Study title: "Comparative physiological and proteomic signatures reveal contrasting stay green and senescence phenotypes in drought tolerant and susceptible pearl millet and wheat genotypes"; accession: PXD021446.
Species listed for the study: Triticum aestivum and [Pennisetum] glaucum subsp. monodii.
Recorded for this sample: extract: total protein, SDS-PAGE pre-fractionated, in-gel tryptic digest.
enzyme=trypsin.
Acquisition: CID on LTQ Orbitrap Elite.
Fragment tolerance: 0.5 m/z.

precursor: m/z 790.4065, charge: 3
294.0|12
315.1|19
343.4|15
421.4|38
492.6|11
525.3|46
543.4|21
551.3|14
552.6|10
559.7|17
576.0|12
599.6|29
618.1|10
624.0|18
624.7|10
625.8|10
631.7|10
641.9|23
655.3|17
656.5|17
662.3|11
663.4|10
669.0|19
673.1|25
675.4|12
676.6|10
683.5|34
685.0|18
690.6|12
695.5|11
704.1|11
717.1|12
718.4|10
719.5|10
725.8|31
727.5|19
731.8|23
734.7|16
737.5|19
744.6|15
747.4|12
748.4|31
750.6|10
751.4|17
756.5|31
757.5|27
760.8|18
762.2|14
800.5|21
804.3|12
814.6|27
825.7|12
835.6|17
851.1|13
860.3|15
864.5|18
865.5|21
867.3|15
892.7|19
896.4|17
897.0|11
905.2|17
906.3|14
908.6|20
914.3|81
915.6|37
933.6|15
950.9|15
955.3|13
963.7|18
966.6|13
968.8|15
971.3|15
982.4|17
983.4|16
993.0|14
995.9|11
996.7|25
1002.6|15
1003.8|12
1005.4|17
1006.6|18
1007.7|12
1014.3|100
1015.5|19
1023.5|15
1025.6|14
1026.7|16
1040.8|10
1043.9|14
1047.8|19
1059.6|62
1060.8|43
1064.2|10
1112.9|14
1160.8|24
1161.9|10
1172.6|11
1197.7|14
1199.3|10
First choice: DAGVTVVESPAK[+43.0058]IGSTMFELFK
Match probability: 60%
Assigned peaks: 343.4 b4, 525.3 b6-H2O, 543.4 b6, 599.6 b12 2+, 683.5 y5, 756.5 y13 2+, 814.6 y6, 864.5 y15 2+, 914.3 y16 2+, 915.6 y7, 963.7 y17 2+, 982.4 b19 2+, 1002.6 y8, 1014.3 y18 2+, 1026.7 b11, 1059.6 y9, 1060.8 y9 isotope, 1172.6 y10, 1197.7 b12